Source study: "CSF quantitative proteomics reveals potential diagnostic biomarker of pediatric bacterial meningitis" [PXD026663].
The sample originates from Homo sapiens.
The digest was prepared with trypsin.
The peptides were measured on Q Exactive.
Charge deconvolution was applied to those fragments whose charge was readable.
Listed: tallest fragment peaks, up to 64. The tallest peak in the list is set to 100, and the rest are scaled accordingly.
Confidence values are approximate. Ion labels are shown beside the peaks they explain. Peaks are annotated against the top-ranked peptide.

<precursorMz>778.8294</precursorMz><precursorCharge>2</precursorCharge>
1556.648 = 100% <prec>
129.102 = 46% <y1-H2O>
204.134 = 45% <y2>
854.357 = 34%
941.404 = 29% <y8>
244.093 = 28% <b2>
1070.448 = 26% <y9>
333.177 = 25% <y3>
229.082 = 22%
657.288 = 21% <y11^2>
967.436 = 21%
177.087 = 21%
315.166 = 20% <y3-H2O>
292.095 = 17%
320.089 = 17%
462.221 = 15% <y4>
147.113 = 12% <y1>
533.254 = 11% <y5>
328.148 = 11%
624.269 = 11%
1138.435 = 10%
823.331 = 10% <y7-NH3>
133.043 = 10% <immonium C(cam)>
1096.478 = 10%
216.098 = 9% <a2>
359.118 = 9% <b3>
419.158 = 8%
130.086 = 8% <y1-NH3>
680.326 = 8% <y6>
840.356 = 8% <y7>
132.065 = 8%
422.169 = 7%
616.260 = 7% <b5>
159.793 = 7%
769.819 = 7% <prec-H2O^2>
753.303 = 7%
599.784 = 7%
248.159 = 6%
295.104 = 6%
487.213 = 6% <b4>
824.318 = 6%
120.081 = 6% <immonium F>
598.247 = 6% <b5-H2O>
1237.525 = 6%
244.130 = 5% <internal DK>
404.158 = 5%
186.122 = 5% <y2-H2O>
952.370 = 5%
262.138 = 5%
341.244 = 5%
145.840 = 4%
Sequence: [Carbamidomethyl]-ADDKETC[Carbamidomethyl]FAEEGK (0.70)
Neutral mass: 1555.644 Da